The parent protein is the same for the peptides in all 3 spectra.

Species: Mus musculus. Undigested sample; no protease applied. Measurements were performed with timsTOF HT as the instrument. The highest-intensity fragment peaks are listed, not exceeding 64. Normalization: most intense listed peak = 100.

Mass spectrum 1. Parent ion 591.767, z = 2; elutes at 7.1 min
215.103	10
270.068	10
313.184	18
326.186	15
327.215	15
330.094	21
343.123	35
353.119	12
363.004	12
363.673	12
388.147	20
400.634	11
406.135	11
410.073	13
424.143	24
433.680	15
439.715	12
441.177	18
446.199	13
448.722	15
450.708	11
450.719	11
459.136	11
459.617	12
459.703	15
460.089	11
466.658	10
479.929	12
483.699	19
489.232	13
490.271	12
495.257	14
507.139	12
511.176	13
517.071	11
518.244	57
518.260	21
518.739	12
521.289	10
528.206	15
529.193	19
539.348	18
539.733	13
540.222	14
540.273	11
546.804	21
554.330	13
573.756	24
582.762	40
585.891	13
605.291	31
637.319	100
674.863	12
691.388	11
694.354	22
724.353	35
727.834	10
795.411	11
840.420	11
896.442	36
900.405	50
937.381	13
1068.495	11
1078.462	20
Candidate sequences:
  NGDTASPKEYT, 99%
Labelled peaks: 270.068 is b3-NH3, 388.147 is b4, 439.715 is y8-H2O++, 441.177 is b5-H2O, 448.722 is y8++, 450.708 is b9++, 518.260 is int. PKEY, 528.206 is b6-H2O, 529.193 is b6-NH3, 540.273 is y4, 582.762 is p-H2O++, 637.319 is y5, 724.353 is y6, 896.442 is y8, 900.405 is b9, 1068.495 is y10

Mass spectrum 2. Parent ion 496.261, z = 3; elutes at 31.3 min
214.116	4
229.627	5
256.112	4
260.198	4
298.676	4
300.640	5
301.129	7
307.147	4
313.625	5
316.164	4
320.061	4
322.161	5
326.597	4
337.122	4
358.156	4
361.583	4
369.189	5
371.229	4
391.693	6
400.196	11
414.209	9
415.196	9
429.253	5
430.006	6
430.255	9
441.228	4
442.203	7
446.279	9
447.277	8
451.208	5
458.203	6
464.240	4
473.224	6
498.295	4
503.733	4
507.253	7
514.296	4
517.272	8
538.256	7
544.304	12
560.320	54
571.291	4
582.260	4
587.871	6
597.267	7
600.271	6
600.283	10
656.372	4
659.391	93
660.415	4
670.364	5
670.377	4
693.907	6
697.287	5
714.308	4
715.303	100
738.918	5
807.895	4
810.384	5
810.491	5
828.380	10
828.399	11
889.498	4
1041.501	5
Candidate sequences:
  AGREADDIVNWLK, 99%
Labelled peaks: 260.198 is y2, 300.640 is b6++, 301.129 is int. NW, 358.156 is b7++, 414.209 is b4, 429.253 is y3-NH3, 446.279 is y3, 560.320 is y4, 582.260 is b6-H2O, 600.271 is b6, 659.391 is y5, 697.287 is b7-H2O, 715.303 is b7, 810.384 is b8-H2O, 828.380 is b8, 1041.501 is b10

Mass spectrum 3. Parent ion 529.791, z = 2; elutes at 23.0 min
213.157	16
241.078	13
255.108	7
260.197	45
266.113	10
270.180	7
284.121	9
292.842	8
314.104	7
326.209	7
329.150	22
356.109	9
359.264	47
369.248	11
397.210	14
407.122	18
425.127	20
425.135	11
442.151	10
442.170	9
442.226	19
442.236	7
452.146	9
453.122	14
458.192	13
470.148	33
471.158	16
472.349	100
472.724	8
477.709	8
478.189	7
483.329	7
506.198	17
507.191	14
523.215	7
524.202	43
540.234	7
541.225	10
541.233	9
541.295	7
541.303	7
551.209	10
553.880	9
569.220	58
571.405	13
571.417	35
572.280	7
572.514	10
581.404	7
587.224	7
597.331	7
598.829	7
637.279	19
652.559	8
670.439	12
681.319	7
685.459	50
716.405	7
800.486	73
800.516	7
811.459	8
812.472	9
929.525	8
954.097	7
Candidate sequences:
  EEDNVLVLK, 99%
Labelled peaks: 213.157 is int. VL, 241.078 is b2-H2O, 260.197 is y2, 356.109 is b3-H2O, 359.264 is y3, 442.226 is int. DNVL, 470.148 is b4-H2O, 472.349 is y4, 569.220 is b5-H2O, 571.417 is y5, 587.224 is b5, 685.459 is y6, 800.486 is y7, 929.525 is y8

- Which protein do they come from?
  Protein disulfide-isomerase (P4hb, P09103).

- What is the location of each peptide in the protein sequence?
  EEDNVLVLK (24-32), NGDTASPKEYT (109-119), AGREADDIVNWLK (120-132).

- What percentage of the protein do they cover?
  Coverage 6% (33/509 residues).